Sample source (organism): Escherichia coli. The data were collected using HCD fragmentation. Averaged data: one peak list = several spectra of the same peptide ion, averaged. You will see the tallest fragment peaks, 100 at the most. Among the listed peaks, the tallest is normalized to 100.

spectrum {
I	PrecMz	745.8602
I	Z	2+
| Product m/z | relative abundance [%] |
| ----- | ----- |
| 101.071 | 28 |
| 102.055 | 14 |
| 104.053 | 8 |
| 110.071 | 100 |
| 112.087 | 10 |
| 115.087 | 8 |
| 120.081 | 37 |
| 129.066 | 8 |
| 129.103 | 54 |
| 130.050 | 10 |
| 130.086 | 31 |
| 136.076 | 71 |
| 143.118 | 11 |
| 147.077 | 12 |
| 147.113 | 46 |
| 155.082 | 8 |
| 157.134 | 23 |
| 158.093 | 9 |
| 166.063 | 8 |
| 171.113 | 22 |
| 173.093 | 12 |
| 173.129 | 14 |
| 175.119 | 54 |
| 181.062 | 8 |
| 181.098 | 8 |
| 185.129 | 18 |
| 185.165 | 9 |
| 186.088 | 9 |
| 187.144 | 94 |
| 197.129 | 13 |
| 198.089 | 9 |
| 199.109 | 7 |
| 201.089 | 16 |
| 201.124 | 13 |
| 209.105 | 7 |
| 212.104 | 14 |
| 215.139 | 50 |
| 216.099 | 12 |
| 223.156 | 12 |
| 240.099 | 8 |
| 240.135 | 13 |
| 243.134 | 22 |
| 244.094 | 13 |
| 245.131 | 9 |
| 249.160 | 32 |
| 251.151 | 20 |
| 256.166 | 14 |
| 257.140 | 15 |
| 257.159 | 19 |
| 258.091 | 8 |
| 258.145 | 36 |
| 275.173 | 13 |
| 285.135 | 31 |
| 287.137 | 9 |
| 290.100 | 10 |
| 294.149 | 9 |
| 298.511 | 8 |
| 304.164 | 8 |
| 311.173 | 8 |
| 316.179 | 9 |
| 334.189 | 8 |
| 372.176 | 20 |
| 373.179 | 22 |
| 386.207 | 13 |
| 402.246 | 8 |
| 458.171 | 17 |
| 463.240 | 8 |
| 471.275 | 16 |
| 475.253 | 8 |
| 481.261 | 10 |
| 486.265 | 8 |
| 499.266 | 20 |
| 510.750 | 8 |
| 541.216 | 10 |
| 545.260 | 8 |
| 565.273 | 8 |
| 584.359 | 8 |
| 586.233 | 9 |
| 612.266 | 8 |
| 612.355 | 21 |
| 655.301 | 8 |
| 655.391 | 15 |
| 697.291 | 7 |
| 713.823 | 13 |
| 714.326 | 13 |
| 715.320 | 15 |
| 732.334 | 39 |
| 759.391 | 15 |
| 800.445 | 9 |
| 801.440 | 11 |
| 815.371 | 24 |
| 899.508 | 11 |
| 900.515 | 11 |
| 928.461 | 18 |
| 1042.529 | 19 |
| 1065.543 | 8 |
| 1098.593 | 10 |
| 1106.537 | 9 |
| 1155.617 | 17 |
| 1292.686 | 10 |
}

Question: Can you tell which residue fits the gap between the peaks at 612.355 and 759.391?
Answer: Gap: 147.036 | Match: methionine (M) with oxidation | Residue mass: 147.035

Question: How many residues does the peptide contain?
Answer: Its length is 12 residues.

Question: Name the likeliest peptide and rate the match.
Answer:
* TIFHLM(+15.99)PC(+57.02)AEQK, probability 0.99

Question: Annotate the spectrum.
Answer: immonium Q (101.071), immonium E (102.055), immonium M (104.053), immonium H (110.071), immonium F (120.081), y1-H2O (129.103), y1-NH3 (130.086), y1 (147.113), a2 (187.144), b2-H2O (197.129), b2 (215.139), y2-H2O (257.159), y2-NH3 (258.145), y2 (275.173), y3-H2O (386.207), internal PC(+57.02)AE (458.171), a4 (471.275), y4 (475.253), b4-H2O (481.261), b4 (499.266), internal FHLM(+15.99) (545.260), y9(2+) (565.273), a5 (584.359), internal PC(+57.02)AEQ (586.233), b5 (612.355), y6-H2O (714.326), y6-NH3 (715.320), y6 (732.334), b6 (759.391), y7-CH4SO (815.371), y8-CH4SO (928.461)